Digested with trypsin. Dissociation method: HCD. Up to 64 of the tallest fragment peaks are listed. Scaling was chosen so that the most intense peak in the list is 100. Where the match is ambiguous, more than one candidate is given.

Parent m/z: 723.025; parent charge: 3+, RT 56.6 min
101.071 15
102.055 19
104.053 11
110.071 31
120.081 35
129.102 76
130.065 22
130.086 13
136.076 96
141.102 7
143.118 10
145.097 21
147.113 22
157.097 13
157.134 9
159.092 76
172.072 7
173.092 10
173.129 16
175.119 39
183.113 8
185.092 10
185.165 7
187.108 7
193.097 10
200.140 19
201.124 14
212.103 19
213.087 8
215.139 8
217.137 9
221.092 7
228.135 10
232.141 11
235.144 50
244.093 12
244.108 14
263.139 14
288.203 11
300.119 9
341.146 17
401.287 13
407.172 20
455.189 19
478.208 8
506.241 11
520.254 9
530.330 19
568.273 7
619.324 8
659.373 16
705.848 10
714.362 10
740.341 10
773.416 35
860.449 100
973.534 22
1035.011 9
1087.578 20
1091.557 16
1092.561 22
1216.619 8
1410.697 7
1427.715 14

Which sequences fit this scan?
VYWGYAPNENLSNEELIR
Conf.: 99%

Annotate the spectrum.
m/z 175.119: y(1)
m/z 288.203: y(2)
m/z 401.287: y(3)
m/z 530.330: y(4)
m/z 659.373: y(5)
m/z 773.416: y(6)
m/z 860.449: y(7)
m/z 973.534: y(8)
m/z 1087.578: y(9)
m/z 1216.619: y(10)
m/z 1427.715: y(12)
m/z 714.362: y(12)²⁺
m/z 263.139: b(2)
m/z 506.241: b(4)
m/z 740.341: b(6)
m/z 1410.697: y(12)-NH3
m/z 705.848: y(12)-NH3²⁺
m/z 235.144: a(2)
m/z 173.129: internal-LS-CO
m/z 183.113: internal-LS-H2O
m/z 193.097: internal-GY-CO
m/z 200.140: internal-NL-CO
m/z 201.124: internal-LS
m/z 212.103: internal-PN
m/z 221.092: internal-GY
m/z 228.135: internal-NL
m/z 244.093: internal-NE
m/z 244.108: internal-WG
m/z 341.146: internal-PNE
m/z 407.172: internal-YWG
m/z 455.189: internal-PNEN
m/z 478.208: internal-WGYA
m/z 568.273: internal-PNENL
m/z 102.055: E immonium
m/z 136.076: Y immonium
m/z 159.092: W immonium

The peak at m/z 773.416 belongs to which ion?
It is y(6) at m/z 773.416: the last 6 residues (NEELIR), charge 1+.

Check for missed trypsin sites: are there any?
Missed cleavages: none.